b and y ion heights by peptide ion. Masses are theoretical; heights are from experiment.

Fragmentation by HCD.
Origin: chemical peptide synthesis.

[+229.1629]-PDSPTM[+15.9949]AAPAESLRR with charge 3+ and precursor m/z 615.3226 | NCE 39
- 175.119(70) y_1
- 222.656(3) y_3²⁺
- 266.172(27) y_4²⁺
- 330.693(3) y_5²⁺
- 331.220(2) y_2
- 366.212(3) y_6²⁺
- 414.738(100) y_7²⁺
- 442.250(61) b_2
- 450.257(23) y_8²⁺
- 485.775(12) y_9²⁺
- 529.282(53) b_3
- 531.336(11) y_4
- 559.293(2) y_10²⁺
- 658.343(2) y_12²⁺
- 660.379(6) y_5
- 701.859(11) y_13²⁺
- 727.382(33) b_5
- 731.416(6) y_6
- 828.469(50) y_7
- 835.424(5) b_14²⁺
- 874.418(8) b_6
- 899.506(6) y_8
- 945.455(5) b_7
- 970.543(3) y_9
- 1016.492(5) b_8

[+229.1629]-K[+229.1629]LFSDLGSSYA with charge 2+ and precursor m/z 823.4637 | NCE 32
- 253.118(15) y_2
- 340.150(2) y_3
- 525.323(100) b_5²⁺
- 581.865(21) b_6²⁺
- 587.428(8) b_1
- 610.376(38) b_7²⁺
- 653.892(47) b_8²⁺
- 697.408(42) b_9²⁺
- 700.512(5) b_2
- 778.940(10) b_10²⁺
- 847.581(3) b_3
- 934.613(2) b_4
- 1049.640(12) b_5
- 1162.724(3) b_6
- 1219.745(4) b_7
- 1306.777(3) b_8
- 1393.809(2) b_9

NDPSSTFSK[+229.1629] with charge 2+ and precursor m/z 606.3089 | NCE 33
- 230.077(22) b_2
- 327.130(12) b_3
- 356.216(2) y_4²⁺
- 376.276(35) y_1
- 414.162(6) b_4
- 463.308(88) y_2
- 491.774(100) y_7²⁺
- 501.194(2) b_5
- 549.287(2) y_8²⁺
- 602.242(2) b_6
- 610.376(81) y_3
- 711.424(47) y_4
- 798.456(47) y_5
- 885.488(33) y_6
- 982.541(25) y_7

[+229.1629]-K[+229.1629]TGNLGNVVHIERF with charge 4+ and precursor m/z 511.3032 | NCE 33
- 166.086(1) y_1
- 294.218(1) b_1²⁺
- 322.187(3) y_2
- 351.190(22) y_5²⁺
- 400.724(4) y_6²⁺
- 430.274(16) b_4²⁺
- 451.230(7) y_3
- 486.816(8) b_5²⁺
- 493.633(3) b_10³⁺
- 515.326(26) b_6²⁺
- 564.314(20) y_4
- 572.348(100) b_7²⁺
- 621.882(38) b_8²⁺
- 671.416(13) b_9²⁺
- 701.373(36) y_5
- 800.441(7) y_6

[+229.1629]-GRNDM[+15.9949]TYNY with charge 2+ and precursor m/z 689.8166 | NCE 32
- 182.081(11) y_1
- 296.124(23) y_2
- 336.685(100) b_4²⁺
- 410.203(7) b_5²⁺
- 443.293(5) b_2
- 459.187(4) y_3
- 460.727(11) b_6²⁺
- 542.258(13) b_7²⁺
- 557.336(5) b_3
- 599.280(45) b_8²⁺
- 672.363(41) b_4
- 1083.509(6) b_7

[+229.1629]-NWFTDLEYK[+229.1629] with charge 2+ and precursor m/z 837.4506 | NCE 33
- 344.213(100) b_1
- 376.276(58) y_1
- 530.292(54) b_2
- 539.339(68) y_2
- 668.382(24) y_3
- 677.361(31) b_3
- 778.409(14) b_4
- 781.466(67) y_4
- 893.435(57) b_5
- 896.493(15) y_5
- 997.540(23) y_6
- 1006.520(11) b_6
- 1135.562(21) b_7
- 1144.609(19) y_7
- 1298.625(6) b_8
- 1330.688(10) y_8

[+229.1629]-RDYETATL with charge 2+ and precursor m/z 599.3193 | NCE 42
- 132.102(63) y_1
- 233.150(67) y_2
- 386.271(15) b_1
- 397.206(100) b_4²⁺
- 447.730(73) b_5²⁺
- 483.248(71) b_6²⁺
- 501.298(65) b_2
- 533.772(13) b_7²⁺
- 793.404(31) b_4
- 894.452(35) b_5
- 965.489(20) b_6